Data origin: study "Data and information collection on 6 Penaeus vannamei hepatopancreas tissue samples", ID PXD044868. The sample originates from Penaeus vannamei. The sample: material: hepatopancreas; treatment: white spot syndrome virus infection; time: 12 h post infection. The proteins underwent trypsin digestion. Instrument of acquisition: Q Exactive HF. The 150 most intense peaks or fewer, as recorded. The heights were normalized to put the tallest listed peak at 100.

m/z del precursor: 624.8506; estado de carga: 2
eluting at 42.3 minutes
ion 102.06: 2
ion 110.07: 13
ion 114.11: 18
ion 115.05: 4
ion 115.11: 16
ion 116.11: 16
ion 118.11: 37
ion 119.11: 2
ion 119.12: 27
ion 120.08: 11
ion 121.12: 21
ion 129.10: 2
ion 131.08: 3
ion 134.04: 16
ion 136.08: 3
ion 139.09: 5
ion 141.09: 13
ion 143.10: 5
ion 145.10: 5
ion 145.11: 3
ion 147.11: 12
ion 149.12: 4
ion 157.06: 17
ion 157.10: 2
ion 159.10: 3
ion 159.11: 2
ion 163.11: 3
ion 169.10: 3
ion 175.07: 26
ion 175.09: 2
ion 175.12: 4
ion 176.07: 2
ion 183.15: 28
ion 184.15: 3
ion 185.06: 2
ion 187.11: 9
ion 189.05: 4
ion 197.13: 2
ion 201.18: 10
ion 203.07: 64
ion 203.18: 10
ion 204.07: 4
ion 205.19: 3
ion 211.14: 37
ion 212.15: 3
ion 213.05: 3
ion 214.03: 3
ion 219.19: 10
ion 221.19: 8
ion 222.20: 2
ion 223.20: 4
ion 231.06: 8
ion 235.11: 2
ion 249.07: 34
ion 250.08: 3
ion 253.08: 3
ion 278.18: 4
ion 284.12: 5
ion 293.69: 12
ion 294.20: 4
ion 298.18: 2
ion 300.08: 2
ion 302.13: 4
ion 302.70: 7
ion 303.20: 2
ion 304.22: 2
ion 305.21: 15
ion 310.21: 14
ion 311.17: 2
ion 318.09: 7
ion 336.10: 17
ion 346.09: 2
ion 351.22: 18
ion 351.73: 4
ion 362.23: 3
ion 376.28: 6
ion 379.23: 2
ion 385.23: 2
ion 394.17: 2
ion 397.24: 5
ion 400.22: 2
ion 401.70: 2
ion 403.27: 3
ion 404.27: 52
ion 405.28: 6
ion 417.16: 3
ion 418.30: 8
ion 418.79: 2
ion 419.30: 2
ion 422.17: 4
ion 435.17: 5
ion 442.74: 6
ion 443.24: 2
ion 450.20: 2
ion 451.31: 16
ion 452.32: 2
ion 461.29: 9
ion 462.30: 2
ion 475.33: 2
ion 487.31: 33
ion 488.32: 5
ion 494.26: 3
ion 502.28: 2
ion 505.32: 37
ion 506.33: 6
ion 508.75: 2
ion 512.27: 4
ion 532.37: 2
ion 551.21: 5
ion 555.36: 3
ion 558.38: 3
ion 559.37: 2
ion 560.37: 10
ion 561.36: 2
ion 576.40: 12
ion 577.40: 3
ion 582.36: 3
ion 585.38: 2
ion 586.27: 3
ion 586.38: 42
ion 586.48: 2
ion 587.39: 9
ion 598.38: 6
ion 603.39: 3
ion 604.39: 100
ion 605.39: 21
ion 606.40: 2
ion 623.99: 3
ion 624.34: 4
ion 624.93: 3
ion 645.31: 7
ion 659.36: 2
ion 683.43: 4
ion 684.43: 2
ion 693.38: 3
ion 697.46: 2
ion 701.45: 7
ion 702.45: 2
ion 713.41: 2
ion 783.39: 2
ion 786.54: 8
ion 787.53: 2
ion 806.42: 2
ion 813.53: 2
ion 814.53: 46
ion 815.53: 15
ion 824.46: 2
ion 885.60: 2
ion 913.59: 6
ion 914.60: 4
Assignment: (itraq8)-VTVPIVSDD - 99%
Molecular formula: C48[13C]7H93N12[15N]O19; Precursor error: -4.0 ppm; Share of listed intensity explained: 68%; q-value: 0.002; Observed mass: 1247.687 Da; Residues whose order the peaks leave open: none
Peak assignments: 114.11 reporter, 115.11 reporter, 116.11 reporter, 118.11 reporter, 119.11 reporter, 119.12 reporter, 121.12 reporter, 134.04 y1, 169.10 int. VS-H2O, 175.07 int. SD-CO, 176.07 int. SD-CO 13C, 183.15 int. PI-CO, 184.15 int. PI-CO 13C, 185.06 int. SD-H2O, 187.11 int. VS, 197.13 int. VP, 203.07 int. SD, 204.07 int. SD 13C, 211.14 int. PI, 212.15 int. PI 13C, 231.06 y2-H2O, 249.07 y2, 250.08 y2 13C, 284.12 int. VSD-H2O, 298.18 int. TVP, 302.13 int. VSD, 310.21 int. VPI, 318.09 y3-H2O, 336.10 y3, 376.28 a1, 397.24 int. PIVS, 404.27 b1, 405.28 b1 13C, 417.16 y4-H2O, 435.17 y4, 487.31 b2-H2O, 488.32 b2-H2O 13C, 505.32 b2, 506.33 b2 13C, 512.27 int. PIVSD, 576.40 a3, 577.40 a3 13C, 586.38 b3-H2O, 587.39 b3-H2O 13C, 604.39 b3, 605.39 b3 13C, 606.40 b3 13C2, 645.31 y6, 683.43 b4-H2O, 684.43 b4-H2O 13C, 701.45 b4, 702.45 b4 13C, 786.54 a5, 814.53 b5, 815.53 b5 13C, 913.59 b6, 914.60 b6 13C